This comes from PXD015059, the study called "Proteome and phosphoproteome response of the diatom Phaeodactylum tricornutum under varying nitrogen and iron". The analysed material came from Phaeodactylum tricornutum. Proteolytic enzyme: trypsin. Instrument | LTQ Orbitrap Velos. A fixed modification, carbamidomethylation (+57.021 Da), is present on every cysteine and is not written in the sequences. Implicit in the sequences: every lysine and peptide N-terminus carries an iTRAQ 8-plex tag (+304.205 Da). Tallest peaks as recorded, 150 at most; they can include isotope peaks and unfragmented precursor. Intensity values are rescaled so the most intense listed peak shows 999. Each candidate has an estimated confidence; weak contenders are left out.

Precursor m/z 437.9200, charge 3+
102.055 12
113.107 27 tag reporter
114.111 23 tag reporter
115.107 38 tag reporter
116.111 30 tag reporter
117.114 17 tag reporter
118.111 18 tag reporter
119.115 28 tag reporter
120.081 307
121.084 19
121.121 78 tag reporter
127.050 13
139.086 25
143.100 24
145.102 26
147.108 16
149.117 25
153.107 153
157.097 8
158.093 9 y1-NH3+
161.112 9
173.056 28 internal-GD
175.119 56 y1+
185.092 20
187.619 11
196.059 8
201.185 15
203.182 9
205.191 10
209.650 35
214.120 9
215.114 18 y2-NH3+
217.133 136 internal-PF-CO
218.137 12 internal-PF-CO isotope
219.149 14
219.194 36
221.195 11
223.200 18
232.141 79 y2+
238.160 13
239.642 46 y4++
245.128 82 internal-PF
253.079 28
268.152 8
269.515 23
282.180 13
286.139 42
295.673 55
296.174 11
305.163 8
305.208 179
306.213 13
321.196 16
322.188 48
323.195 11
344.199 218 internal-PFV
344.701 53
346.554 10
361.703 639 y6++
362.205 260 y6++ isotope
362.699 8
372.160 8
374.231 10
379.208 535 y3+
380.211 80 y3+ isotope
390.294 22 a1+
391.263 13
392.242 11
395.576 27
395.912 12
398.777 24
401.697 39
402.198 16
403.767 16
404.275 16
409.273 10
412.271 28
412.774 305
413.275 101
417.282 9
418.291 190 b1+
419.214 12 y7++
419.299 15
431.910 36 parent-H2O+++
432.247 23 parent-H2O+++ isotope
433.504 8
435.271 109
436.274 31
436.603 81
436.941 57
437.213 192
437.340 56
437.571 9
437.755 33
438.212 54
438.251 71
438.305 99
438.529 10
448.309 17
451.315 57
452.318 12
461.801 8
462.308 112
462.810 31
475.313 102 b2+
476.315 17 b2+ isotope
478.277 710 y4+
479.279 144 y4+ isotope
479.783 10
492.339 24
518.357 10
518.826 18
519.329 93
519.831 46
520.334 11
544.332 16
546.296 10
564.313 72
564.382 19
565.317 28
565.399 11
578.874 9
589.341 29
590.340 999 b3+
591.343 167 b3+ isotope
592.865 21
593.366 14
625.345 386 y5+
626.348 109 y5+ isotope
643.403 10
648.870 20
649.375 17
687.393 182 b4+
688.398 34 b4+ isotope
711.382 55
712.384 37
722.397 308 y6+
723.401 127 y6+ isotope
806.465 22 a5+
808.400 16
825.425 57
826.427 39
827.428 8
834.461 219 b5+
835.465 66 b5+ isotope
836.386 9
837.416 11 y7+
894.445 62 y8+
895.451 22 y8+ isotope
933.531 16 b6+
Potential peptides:
#1 IGDPFVFGR (0.90)
Monoisotopic mass: 1310.7290 Da | Precursor mass error: +7.0 ppm | Explained intensity: 63% | Taxon: Phaeodactylum tricornutum | Neutral mass: 1310.738 Da | Stretches of unproven order: none